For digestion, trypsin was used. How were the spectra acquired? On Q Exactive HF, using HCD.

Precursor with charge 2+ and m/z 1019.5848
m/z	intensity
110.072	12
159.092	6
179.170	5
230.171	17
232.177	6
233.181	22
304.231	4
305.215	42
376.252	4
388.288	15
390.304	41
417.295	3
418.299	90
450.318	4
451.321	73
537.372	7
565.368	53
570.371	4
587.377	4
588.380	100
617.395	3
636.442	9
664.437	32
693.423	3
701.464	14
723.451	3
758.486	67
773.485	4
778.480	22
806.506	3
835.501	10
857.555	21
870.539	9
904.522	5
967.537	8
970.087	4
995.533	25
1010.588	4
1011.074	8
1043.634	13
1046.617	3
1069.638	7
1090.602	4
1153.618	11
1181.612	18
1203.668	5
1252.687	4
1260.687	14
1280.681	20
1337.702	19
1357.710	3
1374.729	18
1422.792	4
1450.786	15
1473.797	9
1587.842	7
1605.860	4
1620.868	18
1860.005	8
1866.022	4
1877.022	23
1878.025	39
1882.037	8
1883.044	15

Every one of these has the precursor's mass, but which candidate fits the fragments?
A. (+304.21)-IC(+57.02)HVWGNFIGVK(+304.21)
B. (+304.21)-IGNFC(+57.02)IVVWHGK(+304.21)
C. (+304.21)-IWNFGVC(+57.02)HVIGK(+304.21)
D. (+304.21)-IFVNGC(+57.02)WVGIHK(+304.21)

Best fit: D

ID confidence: 99%
Peaks accounted for: 588.380 = y_2, 418.299 = b_1, 451.321 = y_1, 758.486 = y_4, 565.368 = b_2, 305.215 = cleaved tag, 390.304 = a_1, 664.437 = b_3, 995.533 = b_6, 778.480 = b_4, 857.555 = y_5, 1280.681 = b_8, 1337.702 = b_9, 1620.868 = y_11, 1181.612 = b_7, 1374.729 = y_9, 1450.786 = b_10, 1260.687 = y_8, 701.464 = y_3, 1043.634 = y_6, 110.072 = imm. H, 1153.618 = a_7, 835.501 = b_5, 636.442 = a_3, 1473.797 = y_10, 967.537 = a_6, 1011.074 = precursor-NH3 2+, 1587.842 = b_11, 537.372 = a_2, 159.092 = imm. W, 1203.668 = y_7, 570.371 = y_2-H2O, 1422.792 = a_10, 1252.687 = a_8, 1357.710 = y_9-NH3